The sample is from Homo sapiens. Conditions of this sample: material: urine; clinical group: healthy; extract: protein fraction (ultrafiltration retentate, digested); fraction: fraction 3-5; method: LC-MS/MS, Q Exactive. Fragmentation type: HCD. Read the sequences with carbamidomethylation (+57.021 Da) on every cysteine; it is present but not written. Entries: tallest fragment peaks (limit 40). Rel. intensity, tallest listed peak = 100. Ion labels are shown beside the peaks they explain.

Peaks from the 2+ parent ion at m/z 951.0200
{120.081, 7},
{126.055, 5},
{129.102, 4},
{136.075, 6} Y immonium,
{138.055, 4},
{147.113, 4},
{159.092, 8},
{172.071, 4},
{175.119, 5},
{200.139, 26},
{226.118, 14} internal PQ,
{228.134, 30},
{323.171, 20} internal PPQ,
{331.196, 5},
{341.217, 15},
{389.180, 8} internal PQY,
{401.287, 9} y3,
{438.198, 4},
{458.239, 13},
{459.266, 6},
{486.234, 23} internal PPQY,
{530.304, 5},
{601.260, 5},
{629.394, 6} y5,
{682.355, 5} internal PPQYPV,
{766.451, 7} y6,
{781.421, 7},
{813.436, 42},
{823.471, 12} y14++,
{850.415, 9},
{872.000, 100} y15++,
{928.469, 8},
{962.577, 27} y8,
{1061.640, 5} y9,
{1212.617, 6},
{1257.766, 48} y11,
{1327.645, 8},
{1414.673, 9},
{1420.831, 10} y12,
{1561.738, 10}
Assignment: [Carbamyl]-DPPQYPVVPVHLDRII
P(correct): 99%
Close rivals: none in contention
PTMs: carbamylation on the N-terminus
Theoretical neutral mass: 1900.0207 Da
Error: +2.5 ppm
Bonds covered: 9 of 15
Protein match: Non-secretory ribonuclease (RNASE2, P10153)